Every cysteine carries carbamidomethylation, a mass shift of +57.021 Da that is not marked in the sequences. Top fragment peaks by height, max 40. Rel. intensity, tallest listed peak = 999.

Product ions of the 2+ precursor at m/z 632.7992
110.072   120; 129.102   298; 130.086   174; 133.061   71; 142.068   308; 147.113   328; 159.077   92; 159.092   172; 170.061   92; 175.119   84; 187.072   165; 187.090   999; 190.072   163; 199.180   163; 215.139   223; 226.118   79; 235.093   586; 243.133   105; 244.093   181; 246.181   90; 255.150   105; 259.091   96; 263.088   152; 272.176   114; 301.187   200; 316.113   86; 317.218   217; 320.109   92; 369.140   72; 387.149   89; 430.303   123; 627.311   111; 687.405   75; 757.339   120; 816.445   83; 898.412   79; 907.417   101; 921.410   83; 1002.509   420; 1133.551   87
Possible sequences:
  MMGEEEQIAVK [99%]
Mods: none | Calculated mass: 1263.5839 Da | Share of listed intensity explained: 42% | Protein match: Nucleolar protein 14 homolog (LOC118270217, A0A9R0D6I3) | Protein positions: 298-308 | Protein's organism: Spodoptera frugiperda | Measured neutral mass: 1263.584 Da | Order not fixed by the main ion series: E6-Q7
Peak assignments: {"129.10": "y1-H2O", "130.09": "y1-NH3", "147.11": "y1", "235.09": "a2", "246.18": "y2", "263.09": "b2", "316.11": "internal GEE", "317.22": "y3", "320.11": "b3", "369.14": "internal EEQ-H2O", "387.15": "internal EEQ", "430.30": "y4", "687.41": "y6", "816.45": "y7", "1002.51": "y9", "1133.55": "y10"}

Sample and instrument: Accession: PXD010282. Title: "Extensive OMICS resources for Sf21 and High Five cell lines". The study covers Spodoptera frugiperda and Trichoplusia ni. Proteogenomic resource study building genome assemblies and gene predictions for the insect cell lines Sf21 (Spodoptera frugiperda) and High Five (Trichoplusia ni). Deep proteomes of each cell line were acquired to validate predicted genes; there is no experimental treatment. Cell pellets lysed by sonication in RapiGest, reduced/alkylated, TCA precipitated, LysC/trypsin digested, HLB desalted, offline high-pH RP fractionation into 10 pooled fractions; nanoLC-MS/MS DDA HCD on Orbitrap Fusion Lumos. Enzymatic digestion was performed using trypsin. Fragments with a clear isotope pattern were recalculated as singly charged ions.